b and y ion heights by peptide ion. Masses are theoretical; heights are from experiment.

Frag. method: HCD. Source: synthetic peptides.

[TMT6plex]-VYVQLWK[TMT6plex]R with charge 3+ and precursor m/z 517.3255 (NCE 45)
175.119=62 = y1
266.692=2 = y2 2+
329.239=63 = b1
359.732=2 = y3 2+
416.274=3 = y4 2+
480.303=3 = y5 2+
492.302=100 = b2
529.837=6 = y6 2+
532.377=4 = y2
591.370=51 = b3
611.369=14 = y7 2+
718.456=9 = y3
719.429=47 = b4
831.540=8 = y4
832.513=15 = b5
959.599=9 = y5
1018.592=3 = b6
1058.667=6 = y6
1221.731=13 = y7

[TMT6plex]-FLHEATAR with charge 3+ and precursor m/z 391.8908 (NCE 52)
175.119=38 = y1
246.156=7 = y2
347.204=5 = y3
377.239=100 = b1
418.241=8 = y4
490.323=15 = b2
547.283=4 = y5

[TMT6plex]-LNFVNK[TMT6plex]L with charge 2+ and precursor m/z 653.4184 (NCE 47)
343.254=62 = b1
457.297=100 = b2
489.360=24 = y2
603.403=30 = y3
604.366=48 = b3
702.471=12 = y4
703.434=21 = b4
817.477=12 = b5
849.540=7 = y5
963.582=4 = y6

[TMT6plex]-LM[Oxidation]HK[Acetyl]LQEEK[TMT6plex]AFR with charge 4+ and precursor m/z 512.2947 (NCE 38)
175.119=15 = y1
314.178=4 = b3 2+
322.187=2 = y2
343.254=18 = b1
375.745=12 = y4 2+
393.224=4 = y3
399.231=16 = b4 2+
440.266=14 = y5 2+
455.773=3 = b5 2+
473.943=2 = y9 3+
490.290=15 = b2
504.787=26 = y6 2+
519.630=6 = y10 3+
519.802=1 = b6 2+
551.985=2 = b9 3+
568.817=65 = y7 2+
625.359=100 = y8 2+
627.349=12 = b3
710.411=32 = y9 2+
750.482=1 = y4
778.941=2 = y10 2+
797.454=1 = b4
852.459=1 = y11 2+
879.525=1 = y5
1008.568=2 = y6

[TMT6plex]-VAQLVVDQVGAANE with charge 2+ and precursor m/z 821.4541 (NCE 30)
148.060=4 = y1
262.103=38 = y2
329.239=7 = b1
333.140=14 = y3
400.276=6 = b2
404.178=3 = y4
461.199=10 = y5
528.334=19 = b3
560.267=5 = y6
641.418=48 = b4
740.487=100 = b5
839.555=56 = b6
954.582=31 = b7
1082.641=35 = b8
1181.709=18 = b9
1238.731=8 = b10
1309.768=7 = b11
1380.805=4 = b12

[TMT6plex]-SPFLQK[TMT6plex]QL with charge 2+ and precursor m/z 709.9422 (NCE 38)
317.202=100 = b1
414.255=1 = b2
551.845=12 = y7 2+
561.323=20 = b3
580.366=27 = b6 2+
617.418=32 = y3
644.395=26 = b7 2+
674.407=23 = b4
745.477=28 = y4
802.466=21 = b5
858.561=21 = y5
1005.629=12 = y6
1102.682=65 = y7

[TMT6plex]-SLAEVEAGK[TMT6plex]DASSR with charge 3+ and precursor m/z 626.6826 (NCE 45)
175.119=41 = y1
262.151=8 = y2
317.202=49 = b1
349.183=7 = y3
420.220=100 = y4
430.286=38 = b2
446.756=1 = y6 2+
475.267=3 = y7 2+
501.323=47 = b3
510.785=12 = y8 2+
535.247=10 = y5
575.307=4 = y9 2+
624.841=6 = y10 2+
630.366=92 = b4
672.400=4 = b9 2+
689.362=3 = y11 2+
724.881=5 = y12 2+
729.434=25 = b5
729.914=13 = b10 2+
765.432=2 = b11 2+
781.423=3 = y13 2+
852.464=6 = b13 2+
858.477=20 = b6
929.514=8 = b7
949.526=6 = y7
986.536=5 = b8
1020.564=10 = y8
1149.606=9 = y9
1248.675=7 = y10
1377.717=5 = y11
1448.754=4 = y12
1561.838=1 = y13

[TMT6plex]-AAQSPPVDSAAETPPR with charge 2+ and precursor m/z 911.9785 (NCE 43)
175.119=31 = y1
272.172=12 = y2
301.207=98 = b1
369.224=68 = y3
372.244=95 = b2
470.272=55 = y4
472.228=2 = y9 2+
500.303=100 = b3
587.335=67 = b4
599.315=5 = y5
618.815=4 = y12 2+
670.352=6 = y6
684.388=2 = b5
741.389=7 = y7
828.421=73 = y8
880.509=4 = b7
943.448=9 = y9
995.536=8 = b8
1042.516=4 = y10
1082.568=3 = b9
1139.569=13 = y11
1153.605=2 = b10
1236.622=25 = y12
1323.654=10 = y13
1522.750=3 = y15

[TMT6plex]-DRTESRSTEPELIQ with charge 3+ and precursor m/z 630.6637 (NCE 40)
147.076=52 = y1
251.153=2 = b2 2+
260.160=10 = y2
345.197=8 = b1
366.198=2 = b4 2+
487.764=3 = b6 2+
501.298=1 = b2
581.804=3 = b8 2+
646.326=20 = b9 2+
694.852=7 = b10 2+
695.346=4 = y12 2+
731.389=4 = b4
759.373=100 = b11 2+
815.915=12 = b12 2+
872.457=2 = b13 2+

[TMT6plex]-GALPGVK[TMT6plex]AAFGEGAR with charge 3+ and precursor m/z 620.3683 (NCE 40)
120.081=27 = F immonium
175.119=75 = y1
246.156=4 = y2
287.192=26 = b1
303.178=47 = y3
358.229=94 = b2
432.220=7 = y4
471.313=91 = b3
489.242=11 = y5
541.360=38 = b7 2+
568.325=10 = y9 2+
576.879=29 = b8 2+
612.397=39 = b9 2+
617.859=11 = y10 2+
625.387=26 = b5
636.310=12 = y6
646.370=9 = y11 2+
685.932=15 = b10 2+
694.896=100 = y12 2+
707.347=19 = y7
714.442=20 = b11 2+
724.456=17 = b6
751.438=17 = y13 2+
778.384=34 = y8
778.964=22 = b12 2+
786.957=6 = y14 2+
807.474=18 = b13 2+
842.993=19 = b14 2+
1135.642=12 = y9
1291.732=11 = y11
1388.785=33 = y12

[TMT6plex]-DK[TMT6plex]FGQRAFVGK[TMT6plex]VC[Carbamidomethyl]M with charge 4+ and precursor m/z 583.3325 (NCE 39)
150.058=22 = y1
310.089=100 = y2
345.197=100 = b1
351.731=30 = b2 2+
397.573=31 = b6 3+
409.157=5 = y3
421.252=8 = b7 3+
425.265=51 = b3 2+
453.776=45 = b4 2+
470.275=12 = b8 3+
503.298=9 = b9 3+
517.805=58 = b5 2+
522.305=12 = b10 3+
595.856=16 = b6 2+
631.375=9 = b7 2+
641.391=27 = b11 3+
662.711=35 = y13 3+
674.414=14 = b12 3+
704.909=20 = b8 2+
712.889=8 = y10 2+
741.400=6 = y11 2+
754.443=11 = b9 2+
766.415=14 = y4
782.954=32 = b10 2+
814.934=10 = y12 2+
823.437=55 = y5
922.505=29 = y6
1069.574=11 = y7
1140.611=11 = y8

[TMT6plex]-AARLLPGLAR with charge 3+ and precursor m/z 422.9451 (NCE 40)
175.119=72 = y1
246.156=7 = y2
257.161=12 = y5 2+
264.676=49 = b3 2+
301.207=21 = b1
321.218=7 = b4 2+
359.240=5 = y3
372.244=25 = b2
377.760=14 = b5 2+
416.262=34 = y4
426.287=4 = b6 2+
448.295=1 = y8 2+
454.798=42 = b7 2+
483.814=3 = y9 2+
513.314=100 = y5
528.346=2 = b3
626.398=19 = y6
641.430=2 = b4
739.482=18 = y7
908.588=12 = b7

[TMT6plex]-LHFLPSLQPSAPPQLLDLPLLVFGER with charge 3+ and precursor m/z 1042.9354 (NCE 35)
175.119=10 = y1
304.162=1 = y2
314.194=7 = b3 2+
343.254=11 = b1
361.183=5 = y3
370.736=12 = b4 2+
419.263=3 = b5 2+
462.779=8 = b6 2+
480.313=31 = b2
508.251=12 = y4
519.321=4 = b7 2+
583.350=19 = b8 2+
607.320=8 = y5
627.382=55 = b3
631.877=1 = b9 2+
675.393=2 = b10 2+
720.404=7 = y6
740.466=100 = b4
805.469=6 = y14 2+
833.488=3 = y7
837.518=3 = b5
853.996=78 = y15 2+
924.550=10 = b6
928.535=1 = b15 2+
930.541=64 = y8
1037.635=21 = b7
1042.591=9 = b17 2+
1043.625=75 = y9
1147.659=2 = b19 2+
1158.652=35 = y10
1165.693=48 = b8
1271.736=35 = y11
1349.778=7 = b10
1384.820=24 = y12
1420.815=21 = b11
1512.878=8 = y13
1609.931=31 = y14
1706.984=40 = y15
1778.021=3 = y16
1865.053=2 = y17
1962.106=8 = y18

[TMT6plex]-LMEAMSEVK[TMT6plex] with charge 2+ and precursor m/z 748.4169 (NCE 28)
343.254=100 = b1
376.276=83 = y1
474.295=50 = b2
475.344=64 = y2
603.337=74 = b3
674.374=46 = b4
691.419=52 = y4
805.415=37 = b5
822.459=37 = y5
892.447=12 = b6
893.496=44 = y6
1021.490=31 = b7
1022.539=38 = y7
1120.558=28 = b8
1153.579=56 = y8